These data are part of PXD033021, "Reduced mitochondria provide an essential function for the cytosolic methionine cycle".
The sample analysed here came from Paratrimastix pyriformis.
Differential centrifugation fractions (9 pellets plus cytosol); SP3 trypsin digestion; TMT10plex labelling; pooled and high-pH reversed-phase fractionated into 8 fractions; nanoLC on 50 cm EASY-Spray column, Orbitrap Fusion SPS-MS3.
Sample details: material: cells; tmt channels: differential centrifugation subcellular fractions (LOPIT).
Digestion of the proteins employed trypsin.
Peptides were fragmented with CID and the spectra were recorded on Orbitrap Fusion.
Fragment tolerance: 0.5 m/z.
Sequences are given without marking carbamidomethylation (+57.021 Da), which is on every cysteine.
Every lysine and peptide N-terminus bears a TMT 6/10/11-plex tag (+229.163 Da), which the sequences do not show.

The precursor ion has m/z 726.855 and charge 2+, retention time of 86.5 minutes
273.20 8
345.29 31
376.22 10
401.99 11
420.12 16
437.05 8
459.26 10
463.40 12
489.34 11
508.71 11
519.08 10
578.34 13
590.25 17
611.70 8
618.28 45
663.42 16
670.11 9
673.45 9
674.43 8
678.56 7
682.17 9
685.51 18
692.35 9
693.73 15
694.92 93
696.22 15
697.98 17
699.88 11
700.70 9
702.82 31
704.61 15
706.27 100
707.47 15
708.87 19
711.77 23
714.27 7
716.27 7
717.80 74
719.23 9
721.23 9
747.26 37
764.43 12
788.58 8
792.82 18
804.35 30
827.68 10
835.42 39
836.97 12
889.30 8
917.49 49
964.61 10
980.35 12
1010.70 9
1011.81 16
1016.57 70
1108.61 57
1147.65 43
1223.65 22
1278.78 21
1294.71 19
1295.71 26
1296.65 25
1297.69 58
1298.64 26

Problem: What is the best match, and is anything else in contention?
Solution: DGSEEGLVMMR
Match probability: 0.99

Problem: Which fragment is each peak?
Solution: 345.29 is b1, 420.12 is y3-NH3, 437.05 is y3, 489.34 is b3, 590.25 is a4, 618.28 is b4, 706.27 is y6, 707.47 is y6 M+1, 717.80 is p-H2O^2, 747.26 is b5, 804.35 is b6, 835.42 is y7, 917.49 is b7, 964.61 is y8, 1016.57 is b8, 1108.61 is y10, 1147.65 is b9, 1278.78 is b10

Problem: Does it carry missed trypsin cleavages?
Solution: No missed sites.

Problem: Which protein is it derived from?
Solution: CCR4-NOT transcription complex subunit 1 (PAPYR_2662, A0ABQ8UNT2), residues 541 to 551.